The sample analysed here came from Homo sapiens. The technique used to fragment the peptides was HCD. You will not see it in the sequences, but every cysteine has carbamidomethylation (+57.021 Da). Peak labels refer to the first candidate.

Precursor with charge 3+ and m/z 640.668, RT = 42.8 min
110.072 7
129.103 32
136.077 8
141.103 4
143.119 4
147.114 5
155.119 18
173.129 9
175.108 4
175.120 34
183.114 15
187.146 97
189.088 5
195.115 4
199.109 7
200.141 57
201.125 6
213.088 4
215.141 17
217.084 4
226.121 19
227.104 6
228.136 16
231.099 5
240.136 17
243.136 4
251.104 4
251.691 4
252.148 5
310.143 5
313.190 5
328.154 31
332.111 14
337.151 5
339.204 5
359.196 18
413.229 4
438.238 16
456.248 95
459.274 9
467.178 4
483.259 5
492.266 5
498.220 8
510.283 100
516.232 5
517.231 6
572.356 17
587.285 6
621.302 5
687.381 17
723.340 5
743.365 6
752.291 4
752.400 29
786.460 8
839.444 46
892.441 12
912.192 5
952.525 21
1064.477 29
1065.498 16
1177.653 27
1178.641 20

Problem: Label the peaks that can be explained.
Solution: 110.072 is imm(H), 175.120 is y1, 200.141 is a2, 228.136 is b2, 310.143 is int. EPT-H2O, 328.154 is int. EPT, 339.204 is int. PQI, 413.229 is y3, 483.259 is int. KEPQ, 510.283 is y4, 516.232 is int. EEKE, 743.365 is b6, 839.444 is y7, 952.525 is y8, 1177.653 is y10

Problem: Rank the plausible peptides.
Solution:
1. NIEEKEPQISIEPTHR (confidence 0.99)